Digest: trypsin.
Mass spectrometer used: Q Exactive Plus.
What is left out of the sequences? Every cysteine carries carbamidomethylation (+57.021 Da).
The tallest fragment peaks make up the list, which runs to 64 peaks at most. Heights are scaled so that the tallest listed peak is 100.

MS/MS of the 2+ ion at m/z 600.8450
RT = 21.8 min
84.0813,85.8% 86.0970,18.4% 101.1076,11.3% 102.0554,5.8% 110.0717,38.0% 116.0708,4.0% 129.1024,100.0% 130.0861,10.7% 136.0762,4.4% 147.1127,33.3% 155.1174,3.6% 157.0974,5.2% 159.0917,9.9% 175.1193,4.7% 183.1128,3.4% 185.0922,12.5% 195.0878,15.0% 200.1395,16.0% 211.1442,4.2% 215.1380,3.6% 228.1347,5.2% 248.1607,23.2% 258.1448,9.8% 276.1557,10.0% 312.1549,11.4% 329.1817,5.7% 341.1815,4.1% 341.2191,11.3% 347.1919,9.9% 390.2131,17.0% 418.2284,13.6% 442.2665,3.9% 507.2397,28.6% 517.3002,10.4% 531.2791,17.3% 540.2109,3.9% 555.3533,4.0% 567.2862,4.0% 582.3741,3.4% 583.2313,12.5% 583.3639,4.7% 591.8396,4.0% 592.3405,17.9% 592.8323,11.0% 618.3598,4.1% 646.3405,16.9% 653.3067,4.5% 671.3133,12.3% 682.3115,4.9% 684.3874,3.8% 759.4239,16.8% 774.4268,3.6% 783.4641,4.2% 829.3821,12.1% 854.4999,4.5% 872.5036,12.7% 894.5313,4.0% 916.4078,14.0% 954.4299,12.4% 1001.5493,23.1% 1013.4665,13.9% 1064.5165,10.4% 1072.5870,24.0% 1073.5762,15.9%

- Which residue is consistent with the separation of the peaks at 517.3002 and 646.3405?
  A gap of 129.0403 fits glutamate (E), residue mass 129.0426.

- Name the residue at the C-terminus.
  That is lysine (K).

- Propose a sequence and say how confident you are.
  * KAELIEVAAEK, probability 99%

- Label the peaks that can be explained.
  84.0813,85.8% [imm. K-NH3] 86.0970,18.4% [imm. L/I] 101.1076,11.3% [a1] 102.0554,5.8% [imm. E] 110.0717,38.0% [unknown] 116.0708,4.0% [unknown] 129.1024,100.0% [y1-H2O] 130.0861,10.7% [y1-NH3] 136.0762,4.4% [unknown] 147.1127,33.3% [y1] 155.1174,3.6% [unknown] 157.0974,5.2% [unknown] 159.0917,9.9% [unknown] 175.1193,4.7% [unknown] 183.1128,3.4% [b2-NH3] 185.0922,12.5% [unknown] 195.0878,15.0% [unknown] 200.1395,16.0% [b2] 211.1442,4.2% [unknown] 215.1380,3.6% [unknown] 228.1347,5.2% [unknown] 248.1607,23.2% [unknown] 258.1448,9.8% [y2-H2O] 276.1557,10.0% [y2] 312.1549,11.4% [b3-NH3] 329.1817,5.7% [b3] 341.1815,4.1% [unknown] 341.2191,11.3% [unknown] 347.1919,9.9% [y3] 390.2131,17.0% [unknown] 418.2284,13.6% [y4] 442.2665,3.9% [b4] 507.2397,28.6% [unknown] 517.3002,10.4% [y5] 531.2791,17.3% [unknown] 540.2109,3.9% [unknown] 555.3533,4.0% [b5] 567.2862,4.0% [unknown] 582.3741,3.4% [unknown] 583.2313,12.5% [unknown] 583.3639,4.7% [unknown] 591.8396,4.0% [p-H2O²⁺] 592.3405,17.9% [unknown] 592.8323,11.0% [unknown] 618.3598,4.1% [unknown] 646.3405,16.9% [y6] 653.3067,4.5% [unknown] 671.3133,12.3% [unknown] 682.3115,4.9% [unknown] 684.3874,3.8% [b6] 759.4239,16.8% [y7] 774.4268,3.6% [unknown] 783.4641,4.2% [b7] 829.3821,12.1% [unknown] 854.4999,4.5% [b8] 872.5036,12.7% [y8] 894.5313,4.0% [unknown] 916.4078,14.0% [unknown] 954.4299,12.4% [unknown] 1001.5493,23.1% [y9] 1013.4665,13.9% [unknown] 1064.5165,10.4% [unknown] 1072.5870,24.0% [y10] 1073.5762,15.9% [unknown]

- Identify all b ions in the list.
  b2, b3, b4, b5, b6, b7 and b8.